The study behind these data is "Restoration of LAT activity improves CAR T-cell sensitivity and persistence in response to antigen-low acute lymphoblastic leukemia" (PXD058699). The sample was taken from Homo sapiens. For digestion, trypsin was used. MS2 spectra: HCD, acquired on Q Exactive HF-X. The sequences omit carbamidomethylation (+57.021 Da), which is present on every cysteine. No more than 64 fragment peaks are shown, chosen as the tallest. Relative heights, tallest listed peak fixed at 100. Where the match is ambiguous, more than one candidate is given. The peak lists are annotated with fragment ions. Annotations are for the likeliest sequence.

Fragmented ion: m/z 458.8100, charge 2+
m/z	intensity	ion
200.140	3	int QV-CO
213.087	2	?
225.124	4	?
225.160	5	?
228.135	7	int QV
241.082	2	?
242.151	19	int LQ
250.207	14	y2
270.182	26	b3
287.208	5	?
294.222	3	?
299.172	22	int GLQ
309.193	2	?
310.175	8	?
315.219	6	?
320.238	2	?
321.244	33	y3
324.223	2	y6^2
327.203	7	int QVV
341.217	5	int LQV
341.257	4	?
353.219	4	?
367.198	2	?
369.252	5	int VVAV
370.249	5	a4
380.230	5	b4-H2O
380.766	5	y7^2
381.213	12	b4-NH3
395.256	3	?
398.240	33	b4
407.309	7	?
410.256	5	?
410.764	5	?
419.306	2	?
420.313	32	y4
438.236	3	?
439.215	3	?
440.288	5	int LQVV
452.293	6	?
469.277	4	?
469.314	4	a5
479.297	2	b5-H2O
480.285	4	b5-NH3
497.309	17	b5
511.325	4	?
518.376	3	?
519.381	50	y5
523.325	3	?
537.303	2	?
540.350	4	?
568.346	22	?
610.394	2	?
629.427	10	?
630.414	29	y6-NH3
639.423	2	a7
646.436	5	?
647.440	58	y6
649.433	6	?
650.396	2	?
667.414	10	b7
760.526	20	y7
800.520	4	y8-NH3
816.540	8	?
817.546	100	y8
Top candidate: VGLQVVAVK[Label:2H(4)]
How sure: 0.99
Could also be: none
PTMs: a SILAC label on K9 | Calculated mass: 915.6055 Da | Precursor error: -0.1 ppm | Share of listed intensity explained: 77% | Cleavages seen: 7 of 8 | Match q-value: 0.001 | Taxon: Homo sapiens | Observed mass: 915.605 Da | Order taken from the database: V8-K9